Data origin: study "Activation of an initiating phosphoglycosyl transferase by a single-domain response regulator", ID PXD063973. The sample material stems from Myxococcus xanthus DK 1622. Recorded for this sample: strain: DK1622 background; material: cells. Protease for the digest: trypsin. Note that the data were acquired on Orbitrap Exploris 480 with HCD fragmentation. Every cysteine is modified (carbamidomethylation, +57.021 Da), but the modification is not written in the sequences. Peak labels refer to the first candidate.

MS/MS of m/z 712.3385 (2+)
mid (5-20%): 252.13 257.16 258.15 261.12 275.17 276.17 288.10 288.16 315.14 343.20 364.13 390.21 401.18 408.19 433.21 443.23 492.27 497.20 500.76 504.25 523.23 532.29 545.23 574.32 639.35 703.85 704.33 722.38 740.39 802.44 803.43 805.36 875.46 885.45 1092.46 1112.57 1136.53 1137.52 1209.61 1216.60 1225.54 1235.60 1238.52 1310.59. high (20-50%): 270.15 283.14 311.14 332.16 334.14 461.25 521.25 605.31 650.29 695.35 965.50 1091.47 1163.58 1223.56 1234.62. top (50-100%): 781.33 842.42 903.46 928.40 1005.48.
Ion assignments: 257.16 (y2-H2O); 258.15 (y2-NH3); 270.15 (b3-H2O); 275.17 (y2); 288.16 (b3); 401.18 (b4-H2O); 461.25 (y3); 532.29 (y4); 695.35 (y5); 842.42 (y6); 1005.48 (y7); 1136.53 (y8); 1223.56 (y9); 1310.59 (y10)
Suggested sequence: LSSMYFYAWQK
Reliability: high, 99%
Molecular formula: C69H94N14O17S
Theoretical neutral mass: 1422.6642 Da
Protein match: Ribonucleoside-diphosphate reductase (MXAN_5057, Q1D2B1)
Protein positions: 715-725
Order taken from the database: Q10-K11
Likely also present: GEFYFMEMNTR (2+), giving 276.17 (y2); 334.14 (b3); 390.21 (y3); 497.20 (b4); 521.25 (y4); 650.29 (y5); 781.33 (y6); 928.40 (y7); 1091.47 (y8)